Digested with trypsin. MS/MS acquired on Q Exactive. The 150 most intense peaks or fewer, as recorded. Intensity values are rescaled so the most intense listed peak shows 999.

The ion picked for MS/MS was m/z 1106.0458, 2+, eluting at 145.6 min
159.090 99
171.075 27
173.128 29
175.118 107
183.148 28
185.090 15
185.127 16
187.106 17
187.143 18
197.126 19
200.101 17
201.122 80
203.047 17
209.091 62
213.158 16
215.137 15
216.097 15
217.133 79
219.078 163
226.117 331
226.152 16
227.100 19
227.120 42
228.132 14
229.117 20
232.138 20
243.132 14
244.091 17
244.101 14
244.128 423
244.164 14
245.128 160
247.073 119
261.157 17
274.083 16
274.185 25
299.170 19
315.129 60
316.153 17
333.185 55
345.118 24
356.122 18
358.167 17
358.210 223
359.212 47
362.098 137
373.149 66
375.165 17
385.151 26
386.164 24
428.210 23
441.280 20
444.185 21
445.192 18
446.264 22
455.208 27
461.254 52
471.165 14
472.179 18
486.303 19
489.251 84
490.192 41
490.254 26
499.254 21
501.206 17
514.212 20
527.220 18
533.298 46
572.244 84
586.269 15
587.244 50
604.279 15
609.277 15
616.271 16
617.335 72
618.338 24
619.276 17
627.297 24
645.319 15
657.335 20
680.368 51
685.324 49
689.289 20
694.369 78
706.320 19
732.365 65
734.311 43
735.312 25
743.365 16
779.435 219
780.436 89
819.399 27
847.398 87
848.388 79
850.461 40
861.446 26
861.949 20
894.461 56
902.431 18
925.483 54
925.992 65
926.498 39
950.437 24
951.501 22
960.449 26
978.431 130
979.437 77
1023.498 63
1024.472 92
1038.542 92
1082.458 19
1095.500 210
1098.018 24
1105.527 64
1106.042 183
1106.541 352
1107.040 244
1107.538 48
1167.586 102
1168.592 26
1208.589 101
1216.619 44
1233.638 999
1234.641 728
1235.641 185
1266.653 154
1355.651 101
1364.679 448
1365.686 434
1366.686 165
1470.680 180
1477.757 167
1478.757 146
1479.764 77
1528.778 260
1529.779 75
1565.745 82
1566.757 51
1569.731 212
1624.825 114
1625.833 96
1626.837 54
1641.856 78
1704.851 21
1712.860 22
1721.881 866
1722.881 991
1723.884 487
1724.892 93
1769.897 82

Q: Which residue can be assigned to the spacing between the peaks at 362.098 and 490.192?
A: That is a gap of 128.094, so it matches lysine (K) (residue mass 128.095).

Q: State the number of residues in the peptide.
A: Residues: 19.

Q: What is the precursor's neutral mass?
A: Using (m/z − 1.00728) × 2, the mass is 2210.077 Da.

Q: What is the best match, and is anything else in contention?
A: DMDKPFLMPIEDVFSITGR, probability 99%

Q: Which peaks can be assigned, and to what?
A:
- y1, 175.118
- y2, 232.138
- y3, 333.185
- y4, 446.264
- y5, 533.298
- y6, 680.368
- y7, 779.435
- y8, 894.461
- y9, 1023.498
- y11, 1233.638
- y12, 1364.679
- y13, 1477.757
- y14, 1624.825
- y15, 1721.881
- y15++, 861.446
- y16++, 925.483
- b2, 247.073
- b3, 362.098
- b4, 490.192
- b5, 587.244
- b6, 734.311
- b7, 847.398
- b8, 978.431
- y3-NH3, 316.153
- y11-NH3, 1216.619
- y15-NH3, 1704.851
- b4-H2O, 472.179
- b10-NH3++, 586.269
- a2, 219.078
- a6, 706.320
- a7, 819.399
- a8, 950.437
- precursor++, 1106.042
- internal SI-CO, 173.128
- internal IT-CO, 187.143
- internal IT-H2O, 197.126
- internal SI, 201.122
- internal IT, 215.137
- internal PF-CO, 217.133
- internal KP, 226.152
- internal IE, 243.132
- internal DK, 244.128
- internal PF, 245.128
- internal FL, 261.157
- internal PFL, 358.210
- internal MDK, 375.165
- internal PIED, 455.208
- internal KPFL, 486.303
- internal PFLM, 489.251
- internal PFL isotope, 359.212
- internal PFLM isotope, 490.254
- b6 isotope, 735.312
- y7 isotope, 780.436
- y15++ isotope, 861.949
- y16++ isotope, 925.992
- y16++ 2nd isotope, 926.498
- b8 isotope, 979.437
- precursor++ isotope, 1106.541
- precursor++ 2nd isotope, 1107.040
- precursor++ 3rd isotope, 1107.538
- y11 isotope, 1234.641
- y11 2nd isotope, 1235.641
- y12 isotope, 1365.686
- y12 2nd isotope, 1366.686
- y13 isotope, 1478.757
- y13 2nd isotope, 1479.764
- y14 isotope, 1625.833
- y14 2nd isotope, 1626.837
- y15 isotope, 1722.881
- y15 2nd isotope, 1723.884
- y15 3rd isotope, 1724.892

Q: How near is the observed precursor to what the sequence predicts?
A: The theoretical m/z is 1106.0449, which gives an error of +0.9 ppm.